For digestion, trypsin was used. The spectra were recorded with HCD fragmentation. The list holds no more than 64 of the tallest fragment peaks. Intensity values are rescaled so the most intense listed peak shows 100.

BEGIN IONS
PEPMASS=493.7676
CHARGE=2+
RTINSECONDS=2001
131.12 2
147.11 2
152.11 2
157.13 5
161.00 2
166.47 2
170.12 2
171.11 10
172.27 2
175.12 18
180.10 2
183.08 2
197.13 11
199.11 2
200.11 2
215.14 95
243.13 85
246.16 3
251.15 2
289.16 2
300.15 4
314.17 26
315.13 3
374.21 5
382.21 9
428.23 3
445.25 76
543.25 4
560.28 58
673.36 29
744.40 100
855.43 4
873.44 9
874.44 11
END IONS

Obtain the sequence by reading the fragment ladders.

Taking the precursor at m/z 493.7676 with its charge of 2+, we get a neutral mass of 985.521 Da.

Take water plus a proton (19.018) as the start and read the y series from the C-terminus:
y1 175.12: +156.10 = R
y2 246.16: +71.04 = A
y3 374.21: +128.05 = Q
y4 445.25: +71.04 = A
y5 560.28: +115.03 = D
y6 673.36: +113.08 = L/I
y7 744.40: +71.04 = A
y8 873.44: +129.04 = possibly E
Step from the last y ion to MH+: 113.09 = L/I

Series: b; read from: N-terminus; start: a proton (1.007):
b2 243.13: +242.12 = a gap that could be E + L/I, or K + N
b3 314.17: +71.04 = A

That gives L<129.04>ALDAQAR; these steps do not settle the rest. L is written for L/I.

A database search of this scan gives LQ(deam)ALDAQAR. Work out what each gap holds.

- Q(deam): calculated 129.043, observed 129.04
Its calculated mass is 985.519 Da, and the precursor gives 985.521.

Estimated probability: 99%
Fragment annotation:
175.12	y1
200.11	int(AQ)
215.14	a2
243.13	b2
246.16	y2
300.15	int(ALD)
314.17	b3
315.13	int(DAQ)
374.21	y3
428.23	y4-NH3
445.25	y4
543.25	y5-NH3
560.28	y5
673.36	y6
744.40	y7
855.43	y8-H2O
873.44	y8